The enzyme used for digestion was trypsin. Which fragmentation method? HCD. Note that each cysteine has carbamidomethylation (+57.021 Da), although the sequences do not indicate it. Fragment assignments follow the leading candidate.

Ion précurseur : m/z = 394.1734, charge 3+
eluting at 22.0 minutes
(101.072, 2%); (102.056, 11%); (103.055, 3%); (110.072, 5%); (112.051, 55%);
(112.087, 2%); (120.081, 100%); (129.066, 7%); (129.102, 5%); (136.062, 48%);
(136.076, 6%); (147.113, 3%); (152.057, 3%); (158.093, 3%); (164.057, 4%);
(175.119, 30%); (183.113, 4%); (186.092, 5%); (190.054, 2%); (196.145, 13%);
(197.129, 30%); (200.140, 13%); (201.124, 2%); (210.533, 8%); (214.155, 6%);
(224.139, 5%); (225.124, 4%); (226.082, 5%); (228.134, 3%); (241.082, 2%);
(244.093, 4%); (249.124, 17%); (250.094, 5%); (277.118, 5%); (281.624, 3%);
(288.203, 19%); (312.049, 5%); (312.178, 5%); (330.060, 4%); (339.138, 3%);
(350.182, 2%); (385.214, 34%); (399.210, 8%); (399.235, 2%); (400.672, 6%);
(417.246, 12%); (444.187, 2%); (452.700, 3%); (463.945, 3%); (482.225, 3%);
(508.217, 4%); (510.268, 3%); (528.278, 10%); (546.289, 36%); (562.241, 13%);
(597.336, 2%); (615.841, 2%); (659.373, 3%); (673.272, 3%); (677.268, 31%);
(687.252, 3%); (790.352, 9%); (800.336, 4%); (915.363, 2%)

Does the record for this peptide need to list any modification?
Yes, record dioxidation on M6.

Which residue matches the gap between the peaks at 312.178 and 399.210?
Observed 87.032, residue mass 87.032, matched to serine (S).

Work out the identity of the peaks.
175.12 (y1 +R); 312.18 (y2 +H); 399.21 (y3 +S); 562.24 (y4 +M[Dioxidation]); 281.62 (y4++); 677.27 (y5 +D); 339.14 (y5++); 790.35 (y6 +L); 452.70 (y7++ +N); 277.12 (b2 +FE); 158.09 (y1-NH3); 444.19 (y7-NH3++); 508.22 (y8-H2O++); 249.12 (a2); 102.06 (imm(E)); 110.07 (imm(H)); 112.09 (imm(R-NH3)); 120.08 (imm(F))

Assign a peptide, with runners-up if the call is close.
FENLDM[Dioxidation]SHR (probable)

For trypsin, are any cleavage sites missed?
Zero.

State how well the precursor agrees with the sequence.
Error +0.4 ppm vs. calculated m/z 394.1732.